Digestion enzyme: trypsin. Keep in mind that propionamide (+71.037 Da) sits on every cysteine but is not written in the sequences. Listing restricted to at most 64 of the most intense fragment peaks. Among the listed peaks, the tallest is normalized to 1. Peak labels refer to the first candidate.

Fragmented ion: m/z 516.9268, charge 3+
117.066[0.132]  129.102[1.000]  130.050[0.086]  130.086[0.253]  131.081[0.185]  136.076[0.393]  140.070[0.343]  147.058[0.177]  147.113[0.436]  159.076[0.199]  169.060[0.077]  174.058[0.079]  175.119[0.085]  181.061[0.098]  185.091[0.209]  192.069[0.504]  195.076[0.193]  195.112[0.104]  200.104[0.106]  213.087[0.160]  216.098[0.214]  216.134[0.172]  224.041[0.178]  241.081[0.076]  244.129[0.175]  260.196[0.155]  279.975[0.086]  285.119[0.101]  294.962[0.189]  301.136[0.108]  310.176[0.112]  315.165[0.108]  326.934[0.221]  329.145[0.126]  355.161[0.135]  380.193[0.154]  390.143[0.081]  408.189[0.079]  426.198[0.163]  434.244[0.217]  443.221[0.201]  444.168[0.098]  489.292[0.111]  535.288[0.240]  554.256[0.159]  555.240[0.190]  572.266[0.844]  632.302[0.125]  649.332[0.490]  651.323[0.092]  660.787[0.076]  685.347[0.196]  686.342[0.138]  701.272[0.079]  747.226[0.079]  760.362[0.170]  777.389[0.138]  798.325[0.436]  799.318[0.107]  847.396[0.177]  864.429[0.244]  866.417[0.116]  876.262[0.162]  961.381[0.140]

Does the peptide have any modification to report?
Negative.

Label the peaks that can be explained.
129.102 y1-H2O; 130.086 y1-NH3; 147.113 y1; 200.104 internal AQ; 216.098 internal SQ; 216.134 a2; 244.129 b2; 260.196 y2; 315.165 b3; 329.145 internal AQE; 380.193 y6-H2O++; 390.143 internal NTC; 426.198 b4-NH3; 434.244 y3; 443.221 b4; 535.288 y4; 554.256 b5-H2O; 555.240 b5-NH3; 572.266 b5; 632.302 y5-NH3; 649.332 y5; 685.347 b6; 760.362 y6-NH3; 777.389 y6; 847.396 y7-NH3; 864.429 y7

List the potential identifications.
KDAQELSQNTCIK [confident]

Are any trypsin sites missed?
1 (after K1).

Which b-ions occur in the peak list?
b2, b3, b4, b5 and b6.

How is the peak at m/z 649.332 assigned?
Ion: y5. m/z: 649.332. Corresponds to the last 5 residues (NTCIK), charge 1+.